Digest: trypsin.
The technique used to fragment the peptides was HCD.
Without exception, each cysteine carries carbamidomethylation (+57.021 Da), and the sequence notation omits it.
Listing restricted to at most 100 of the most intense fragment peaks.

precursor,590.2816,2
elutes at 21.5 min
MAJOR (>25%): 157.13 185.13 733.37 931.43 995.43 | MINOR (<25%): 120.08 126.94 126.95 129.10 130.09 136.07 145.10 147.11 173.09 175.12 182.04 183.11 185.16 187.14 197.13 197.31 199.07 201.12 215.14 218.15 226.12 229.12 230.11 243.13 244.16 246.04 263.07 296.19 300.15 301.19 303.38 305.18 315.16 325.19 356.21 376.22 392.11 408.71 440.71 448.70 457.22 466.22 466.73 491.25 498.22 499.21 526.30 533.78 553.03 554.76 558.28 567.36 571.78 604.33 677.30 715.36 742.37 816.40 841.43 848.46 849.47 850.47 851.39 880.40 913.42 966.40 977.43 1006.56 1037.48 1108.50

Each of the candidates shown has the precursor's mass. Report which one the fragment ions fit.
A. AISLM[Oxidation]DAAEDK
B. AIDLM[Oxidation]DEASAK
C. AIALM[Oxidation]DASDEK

B: AIDLM[Oxidation]DEASAK.

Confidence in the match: 90%
Could also be: AIDM[Oxidation]LDEASAK - 5%
Fragment assignments (first sequence):
147.11 → y1
218.15 → y2
305.18 → y3
376.22 → y4
880.40 → y8
440.71 → y8^2+
995.43 → y9
498.22 → y9^2+
1108.50 → y10
554.76 → y10^2+
185.13 → b2
300.15 → b3
129.10 → y1-H2O
130.09 → y1-NH3
201.12 → y2-NH3
816.40 → y8-CH4SO
408.71 → y8-CH4SO^2+
931.43 → y9-CH4SO
977.43 → y9-H2O
466.22 → y9-CH4SO^2+
157.13 → a2
558.28 → parent-CH4SO^2+
230.11 → int ASA
392.11 → int M[Oxidation]DE